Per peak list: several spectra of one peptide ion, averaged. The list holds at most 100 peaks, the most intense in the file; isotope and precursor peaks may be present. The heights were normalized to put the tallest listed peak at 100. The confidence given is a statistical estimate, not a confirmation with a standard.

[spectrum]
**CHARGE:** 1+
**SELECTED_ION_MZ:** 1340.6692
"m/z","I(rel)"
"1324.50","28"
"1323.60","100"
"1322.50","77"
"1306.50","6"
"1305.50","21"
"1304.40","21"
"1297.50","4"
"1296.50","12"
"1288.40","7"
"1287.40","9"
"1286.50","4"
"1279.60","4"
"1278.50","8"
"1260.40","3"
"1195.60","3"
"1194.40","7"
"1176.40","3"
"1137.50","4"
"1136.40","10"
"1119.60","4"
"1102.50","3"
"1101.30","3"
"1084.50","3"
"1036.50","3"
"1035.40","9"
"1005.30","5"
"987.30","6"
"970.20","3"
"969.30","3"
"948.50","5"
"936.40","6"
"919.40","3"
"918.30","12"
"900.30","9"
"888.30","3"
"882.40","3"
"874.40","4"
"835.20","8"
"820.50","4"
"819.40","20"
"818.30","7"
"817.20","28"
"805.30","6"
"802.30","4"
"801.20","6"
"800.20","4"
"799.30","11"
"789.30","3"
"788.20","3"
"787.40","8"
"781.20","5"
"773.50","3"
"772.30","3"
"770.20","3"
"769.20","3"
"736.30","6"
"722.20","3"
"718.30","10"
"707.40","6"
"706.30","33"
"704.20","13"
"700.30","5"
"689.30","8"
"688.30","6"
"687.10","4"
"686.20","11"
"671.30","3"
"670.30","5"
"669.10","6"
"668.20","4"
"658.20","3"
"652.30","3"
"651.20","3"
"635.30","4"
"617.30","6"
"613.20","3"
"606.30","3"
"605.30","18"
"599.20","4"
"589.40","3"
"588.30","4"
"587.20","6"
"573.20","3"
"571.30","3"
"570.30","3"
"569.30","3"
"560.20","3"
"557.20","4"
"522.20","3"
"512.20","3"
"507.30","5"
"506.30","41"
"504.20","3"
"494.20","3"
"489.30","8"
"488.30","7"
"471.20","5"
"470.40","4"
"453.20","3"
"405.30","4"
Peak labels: p-NH3+ (1323.60), p-H2O+ (1322.50), y_5+ (506.30), y_7+ (706.30), b_8-H2O+ (817.20), y_8+ (819.40), y_6+ (605.30), b_9-H2O+ (918.30), y_11+ (1136.40), b_7-H2O+ (718.30), y_10+ (1035.40), b_8+ (835.20), b_8-H2O+ 13C (818.30), y_7+ 13C (707.40), y_5+ 13C (507.30), y_8+ 13C (820.50), y_11+ 13C (1137.50), y_10+ 13C (1036.50), y_6+ 13C (606.30), b_9-H2O+ 13C (919.40)
Interpretation: GFTSEITVTSNGK
Est. probability: 99%
Modified residues: none
Intensity explained: 48%
Bonds covered: 6 of 12
Protein match: Phosphocarrier protein HPr (ptsH, P0AA04)
Species: Escherichia coli
Residues the ladder does not order: G1-F2, S4-E5, T9-K13

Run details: The sample analysed here came from Escherichia coli. Dissociation method: CID. Fragments were measured at unit resolution, so match them within 0.5 m/z.